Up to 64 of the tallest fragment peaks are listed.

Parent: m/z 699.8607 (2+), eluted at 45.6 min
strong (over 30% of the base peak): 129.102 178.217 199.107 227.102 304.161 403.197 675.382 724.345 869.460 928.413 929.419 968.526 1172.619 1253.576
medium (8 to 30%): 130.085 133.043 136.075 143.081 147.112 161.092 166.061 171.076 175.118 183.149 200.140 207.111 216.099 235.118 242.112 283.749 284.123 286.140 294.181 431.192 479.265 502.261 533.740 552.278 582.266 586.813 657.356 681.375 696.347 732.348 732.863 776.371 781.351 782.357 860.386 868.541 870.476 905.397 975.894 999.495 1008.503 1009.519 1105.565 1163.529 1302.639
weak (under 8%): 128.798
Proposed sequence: PEGFVGHPVNAFK
Probability correct: 0.99
Molecular formula: C66H95N17O17
Calculated monoisotopic mass: 1397.7092 Da
Share of listed intensity explained: 43%
Organism: Homo sapiens
Precursor neutral mass: 1397.707 Da
Peak labels: y6 at 675.382, y8 at 869.460, y11 at 1172.619, a2 at 199.107, y1-H2O at 129.102, a4 at 403.197, y9 at 968.526, b7 at 724.345, b2 at 227.102, b3 at 284.123, y1 at 147.112, b4 at 431.192, y1-NH3 at 130.085, y2 at 294.181, a7 at 696.347, y11++ at 586.813, y4 at 479.265

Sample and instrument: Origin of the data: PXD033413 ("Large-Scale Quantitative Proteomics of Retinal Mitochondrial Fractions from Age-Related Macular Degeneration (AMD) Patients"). The sample comes from Homo sapiens. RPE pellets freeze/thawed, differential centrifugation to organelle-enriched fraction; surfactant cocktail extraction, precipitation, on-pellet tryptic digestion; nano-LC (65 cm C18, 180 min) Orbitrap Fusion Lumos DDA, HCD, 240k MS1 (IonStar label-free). Recorded for this sample: material: retinal pigment epithelium, organelle-enriched fraction; clinical group: no AMD (Minnesota Grading System stage 1). The protein sample was treated with trypsin for digestion. Instrument = Orbitrap Fusion Lumos.